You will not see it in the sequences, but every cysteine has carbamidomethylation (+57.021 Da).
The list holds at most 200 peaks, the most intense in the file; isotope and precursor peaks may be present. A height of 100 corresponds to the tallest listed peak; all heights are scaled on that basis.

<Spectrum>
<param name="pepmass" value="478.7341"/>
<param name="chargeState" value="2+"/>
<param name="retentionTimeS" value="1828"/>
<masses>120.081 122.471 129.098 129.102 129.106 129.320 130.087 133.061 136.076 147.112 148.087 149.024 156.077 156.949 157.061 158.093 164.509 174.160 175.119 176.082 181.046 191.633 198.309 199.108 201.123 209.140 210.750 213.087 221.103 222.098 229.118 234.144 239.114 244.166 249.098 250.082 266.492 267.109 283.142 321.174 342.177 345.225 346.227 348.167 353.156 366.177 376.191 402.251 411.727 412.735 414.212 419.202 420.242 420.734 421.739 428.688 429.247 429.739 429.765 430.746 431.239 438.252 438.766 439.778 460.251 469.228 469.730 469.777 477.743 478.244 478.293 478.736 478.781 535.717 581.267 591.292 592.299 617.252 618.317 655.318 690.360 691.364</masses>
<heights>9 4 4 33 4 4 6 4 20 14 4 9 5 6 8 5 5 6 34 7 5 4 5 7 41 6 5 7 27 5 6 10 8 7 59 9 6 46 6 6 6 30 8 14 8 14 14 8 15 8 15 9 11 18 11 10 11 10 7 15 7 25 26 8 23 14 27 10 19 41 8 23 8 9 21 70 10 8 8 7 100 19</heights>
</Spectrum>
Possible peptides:
1) EHVMDAVR | 99%
Modified residues: none | Elemental formula: C39H65N13O13S | Theoretical neutral mass: 955.4546 Da | Mass error: -0.9 ppm | Matched intensity: 42% | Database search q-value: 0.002 | Species: Candida albicans | Precursor neutral mass: 955.454 Da
Fragment assignments: y1 (175.119) | y3 (345.225) | y4 (460.251) | y5 (591.292) | y6 (690.360) | y7^2+ (414.212) | b2 (267.109) | b3 (366.177) | y1-17 (158.093) | b2-18 (249.098) | b3-18 (348.167) | a2 (239.114) | p-18^2+ (469.730) | p^2+ (478.736) | y3 isotope (346.227) | y5 isotope (592.299) | y6 isotope (691.364)

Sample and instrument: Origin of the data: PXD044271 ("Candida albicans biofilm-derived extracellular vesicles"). The analysed material came from Candida albicans. Experimental condition: strain: SC5314; material: biofilm-derived extracellular vesicles; medium: RPMI 1640 with HEPES; time: 48 h biofilm growth. The digesting enzyme was trypsin. MS used: Q Exactive HF.